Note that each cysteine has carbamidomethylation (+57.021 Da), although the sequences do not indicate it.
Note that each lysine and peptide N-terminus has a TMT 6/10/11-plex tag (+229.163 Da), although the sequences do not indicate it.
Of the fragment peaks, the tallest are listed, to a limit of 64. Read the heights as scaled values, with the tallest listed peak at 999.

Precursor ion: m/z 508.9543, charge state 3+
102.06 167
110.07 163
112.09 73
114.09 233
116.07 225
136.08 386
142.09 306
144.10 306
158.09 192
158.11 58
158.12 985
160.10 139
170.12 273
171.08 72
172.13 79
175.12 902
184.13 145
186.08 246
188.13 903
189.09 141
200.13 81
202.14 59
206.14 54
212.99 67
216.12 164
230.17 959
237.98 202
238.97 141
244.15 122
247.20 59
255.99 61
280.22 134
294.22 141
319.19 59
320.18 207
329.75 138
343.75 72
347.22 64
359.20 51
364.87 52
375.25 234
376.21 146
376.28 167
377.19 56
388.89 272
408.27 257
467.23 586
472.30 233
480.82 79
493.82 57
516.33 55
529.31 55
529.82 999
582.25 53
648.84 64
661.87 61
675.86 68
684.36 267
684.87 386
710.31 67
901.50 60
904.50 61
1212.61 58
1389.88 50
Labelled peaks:
102.06 imm. E
112.09 imm. R-NH3
136.08 imm. Y
158.09 y1-NH3
175.12 y1
230.17 intact tag
294.22 b1++
343.75 b2++
408.27 b3++
467.23 y3
472.30 b4++
529.82 b5++
582.25 y4
710.31 y5
Rank 1: KVEQDYER - 99%
Mods: only the fixed ones
Monoisotopic mass: 1523.8350 Da
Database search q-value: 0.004
Protein match: Guanylate-binding protein 7 (Gbp7, Q91Z40)
Species: Mus musculus
Order not fixed by the main ion series: Y6-E7

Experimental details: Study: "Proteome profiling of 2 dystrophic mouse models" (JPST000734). Sample source (organism): Mus musculus. Conditions of this sample: strain: C57BL/6 background; material: tibialis anterior muscle; health: mixed: healthy and Duchenne muscular dystrophy models; time: 80 weeks of age; multiplexed genotypes: wild type, mdx, mdx52 (3 mice each); fraction: IEF fraction 70. Protease for the digest: trypsin. Which instrument and fragmentation? Q Exactive and HCD.